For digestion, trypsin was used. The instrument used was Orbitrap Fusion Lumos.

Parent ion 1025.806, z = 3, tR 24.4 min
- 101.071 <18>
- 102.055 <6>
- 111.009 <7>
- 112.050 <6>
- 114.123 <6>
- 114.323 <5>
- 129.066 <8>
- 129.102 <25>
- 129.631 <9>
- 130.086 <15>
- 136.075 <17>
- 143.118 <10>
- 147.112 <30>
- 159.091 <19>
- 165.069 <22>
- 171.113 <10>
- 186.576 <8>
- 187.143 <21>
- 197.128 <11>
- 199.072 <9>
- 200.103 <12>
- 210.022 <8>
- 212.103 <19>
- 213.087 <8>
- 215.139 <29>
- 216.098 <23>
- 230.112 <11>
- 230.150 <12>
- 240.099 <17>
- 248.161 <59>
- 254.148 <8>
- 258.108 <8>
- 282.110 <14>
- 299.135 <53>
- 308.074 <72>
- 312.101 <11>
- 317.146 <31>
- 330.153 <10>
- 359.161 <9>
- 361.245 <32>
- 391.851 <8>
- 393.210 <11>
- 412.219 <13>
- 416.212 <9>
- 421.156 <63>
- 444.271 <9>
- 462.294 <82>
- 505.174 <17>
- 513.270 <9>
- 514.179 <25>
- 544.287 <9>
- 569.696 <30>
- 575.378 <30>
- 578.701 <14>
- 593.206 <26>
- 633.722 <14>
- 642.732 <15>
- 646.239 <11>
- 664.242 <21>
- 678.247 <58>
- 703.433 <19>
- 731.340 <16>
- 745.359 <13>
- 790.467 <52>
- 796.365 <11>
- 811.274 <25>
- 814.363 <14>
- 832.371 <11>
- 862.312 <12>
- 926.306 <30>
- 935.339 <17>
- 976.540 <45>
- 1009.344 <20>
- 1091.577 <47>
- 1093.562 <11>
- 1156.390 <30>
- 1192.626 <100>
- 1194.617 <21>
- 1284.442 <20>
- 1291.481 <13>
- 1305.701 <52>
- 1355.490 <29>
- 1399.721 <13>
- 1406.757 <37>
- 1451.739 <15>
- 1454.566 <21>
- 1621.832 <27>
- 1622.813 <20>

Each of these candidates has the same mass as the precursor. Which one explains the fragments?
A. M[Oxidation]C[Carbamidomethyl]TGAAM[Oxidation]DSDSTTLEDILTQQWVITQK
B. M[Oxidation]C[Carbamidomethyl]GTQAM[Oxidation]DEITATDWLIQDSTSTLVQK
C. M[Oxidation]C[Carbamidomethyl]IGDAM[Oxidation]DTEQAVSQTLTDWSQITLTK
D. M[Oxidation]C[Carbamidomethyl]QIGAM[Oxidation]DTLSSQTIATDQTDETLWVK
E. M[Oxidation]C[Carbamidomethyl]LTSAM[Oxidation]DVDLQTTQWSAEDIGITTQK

The peptide is M[Oxidation]C[Carbamidomethyl]IGDAM[Oxidation]DTEQAVSQTLTDWSQITLTK (C). Matching the b and y ions to the spectrum gives 2 for A, 2 for B, 23 for C, 2 for D and 3 for E.

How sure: 0.99
Fragment matches:
imm(Q) 101.071
imm(E) 102.055
y1-H2O 129.102
y1-NH3 130.086
IG-CO internal 143.118
y1 147.112
imm(W) 159.091
IG internal 171.113
TL-CO internal 187.143
TL-H2O internal 197.128
QA internal 200.103
QT-H2O internal 212.103
TL internal 215.139
SQ internal 216.098
QT internal 230.112
y2-H2O 230.150
EQ-H2O internal 240.099
y2 248.161
EQ internal 258.108
SQT-H2O internal 299.135
b2 308.074
SQT internal 317.146
y3 361.245
VSQT internal 416.212
b3 421.156
y4 462.294
y5 575.378
b5 593.206
b6-H2O 646.239
b6 664.242
y6 703.433
y7 790.467
b7 811.274
b8-CH4SO 862.312
b8 926.306
y8 976.540
b9-H2O 1009.344
y9 1091.577
b10 1156.390
y10 1192.626
b11 1284.442
y11 1305.701
b12 1355.490
y12 1406.757
b13 1454.566
y14 1621.832